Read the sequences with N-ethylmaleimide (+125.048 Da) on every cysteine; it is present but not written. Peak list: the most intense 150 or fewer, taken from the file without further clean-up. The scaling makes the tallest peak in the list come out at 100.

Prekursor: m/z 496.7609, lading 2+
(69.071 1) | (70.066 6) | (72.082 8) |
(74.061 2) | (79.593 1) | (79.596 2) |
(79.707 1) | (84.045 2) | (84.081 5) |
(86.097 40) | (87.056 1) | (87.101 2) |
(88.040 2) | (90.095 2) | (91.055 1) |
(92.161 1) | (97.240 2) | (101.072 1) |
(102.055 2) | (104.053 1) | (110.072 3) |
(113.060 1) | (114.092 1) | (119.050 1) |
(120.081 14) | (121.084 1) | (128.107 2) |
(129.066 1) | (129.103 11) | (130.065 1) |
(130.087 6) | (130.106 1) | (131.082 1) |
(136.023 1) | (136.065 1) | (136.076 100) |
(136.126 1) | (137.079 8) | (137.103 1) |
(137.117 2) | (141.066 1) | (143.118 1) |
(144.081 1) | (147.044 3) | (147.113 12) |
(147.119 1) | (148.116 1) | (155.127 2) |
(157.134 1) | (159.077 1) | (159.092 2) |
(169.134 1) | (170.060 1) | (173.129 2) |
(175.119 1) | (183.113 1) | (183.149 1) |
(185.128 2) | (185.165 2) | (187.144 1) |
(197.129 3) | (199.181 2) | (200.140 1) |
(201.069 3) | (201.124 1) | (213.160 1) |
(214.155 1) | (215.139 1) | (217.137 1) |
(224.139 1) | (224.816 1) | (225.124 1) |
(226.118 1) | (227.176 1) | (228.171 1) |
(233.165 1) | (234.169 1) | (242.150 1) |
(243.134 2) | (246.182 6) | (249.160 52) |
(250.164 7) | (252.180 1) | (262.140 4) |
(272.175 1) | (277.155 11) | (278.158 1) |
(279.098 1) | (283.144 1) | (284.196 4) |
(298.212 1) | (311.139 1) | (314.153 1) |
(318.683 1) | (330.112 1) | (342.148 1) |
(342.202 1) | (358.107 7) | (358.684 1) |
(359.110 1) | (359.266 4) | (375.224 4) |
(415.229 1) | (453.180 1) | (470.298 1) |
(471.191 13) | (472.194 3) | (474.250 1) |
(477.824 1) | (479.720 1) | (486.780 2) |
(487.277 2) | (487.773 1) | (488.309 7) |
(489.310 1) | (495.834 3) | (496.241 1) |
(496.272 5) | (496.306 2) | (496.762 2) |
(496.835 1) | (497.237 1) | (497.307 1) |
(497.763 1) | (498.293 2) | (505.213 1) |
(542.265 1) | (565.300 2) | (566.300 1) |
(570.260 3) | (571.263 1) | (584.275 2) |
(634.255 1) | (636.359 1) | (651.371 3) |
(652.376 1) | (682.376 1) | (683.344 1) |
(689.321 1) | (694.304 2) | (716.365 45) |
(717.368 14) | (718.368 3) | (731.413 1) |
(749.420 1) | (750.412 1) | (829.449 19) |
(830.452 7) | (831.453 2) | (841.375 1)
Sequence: YLCELVK (prob. 0.99)
Formula: C46H73N9O13S
Theoretical neutral mass: 991.5049 Da
Matched intensity: 74%
Cleavages seen: 6 of 6
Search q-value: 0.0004
Source protein: GH07340p (Dmel\CG7556, Q9VWL4)
Species: Drosophila melanogaster
Order not fixed by the main ion series: none
Ions assigned:
147.11	y1 +K
246.18	y2 +V
359.27	y3 +L
488.31	y4 +E
716.37	y5 +C
358.68	y5^2
829.45	y6 +L
415.23	y6^2
277.16	b2 +YL
505.21	b3 +C
634.26	b4 +E
129.10	y1-H2O
130.09	y1-NH3
228.17	y2-H2O
470.30	y4-H2O
249.16	a2
496.76	precursor^2
185.17	internal LV-CO
213.16	internal LV
215.14	internal EL-CO
225.12	internal EL-H2O
243.13	internal EL
314.15	internal LC-CO
330.11	internal CE-CO
342.15	internal LC
342.20	internal ELV
358.11	internal CE
453.18	internal LCE-H2O
471.19	internal LCE
570.26	internal CELV
584.28	internal LCEL
72.08	V immonium
84.05	E-H2O immonium
84.08	K-NH3 immonium
86.10	L/I immonium
102.06	E immonium
136.08	Y immonium
87.10	L/I immonium M+1
130.11	y1-H2O M+1
137.08	Y immonium M+1
148.12	y1 M+1
250.16	a2 M+1
278.16	b2 M+1
359.11	internal CE M+1
472.19	internal LCE M+1
489.31	y4 M+1
571.26	internal CELV M+1
717.37	y5 M+1
718.37	y5 M+2
830.45	y6 M+1
831.45	y6 M+2

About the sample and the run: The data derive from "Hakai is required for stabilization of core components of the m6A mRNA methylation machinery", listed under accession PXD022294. The biological material was derived from Drosophila melanogaster. Protease used: trypsin. MS/MS on Q Exactive Plus, fragmentation by HCD.